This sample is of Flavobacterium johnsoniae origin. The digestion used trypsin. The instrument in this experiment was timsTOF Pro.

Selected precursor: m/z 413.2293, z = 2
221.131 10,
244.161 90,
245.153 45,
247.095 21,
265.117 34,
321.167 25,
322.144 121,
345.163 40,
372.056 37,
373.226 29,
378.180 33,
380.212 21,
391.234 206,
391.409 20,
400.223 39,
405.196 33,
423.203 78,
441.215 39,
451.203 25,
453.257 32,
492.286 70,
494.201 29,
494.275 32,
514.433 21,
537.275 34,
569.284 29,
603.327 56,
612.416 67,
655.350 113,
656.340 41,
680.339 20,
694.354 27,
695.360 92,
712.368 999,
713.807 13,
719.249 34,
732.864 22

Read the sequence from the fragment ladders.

For the precursor at m/z 413.2293 in charge state 2+, the neutral mass is 824.444 Da.

The y ladder begins at 19.018 (water plus a proton) and is read from the C-terminus:
y2 244.161: +225.143 = perhaps K + P (order unknown)
y3 391.234: +147.073 = F
y4 492.286: +101.052 = T
y5 655.350: +163.064 = Y
y6 712.368: +57.018 = G
Subtracting the last y ion from MH+: 113.08 = L/I

Sequence with mass gaps: LGYTF<gap 225.143>. L is written for L/I.

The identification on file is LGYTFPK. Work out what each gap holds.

225.143 Da is PK, whose residues add up to 225.148.
Whole peptide: calculated 824.443 Da, measured 824.444.

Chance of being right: 0.99
Assignments:
244.16 y2
265.12 internal YT
373.23 y3-H2O
391.23 y3
492.29 y4
655.35 y5
694.35 y6-H2O
712.37 y6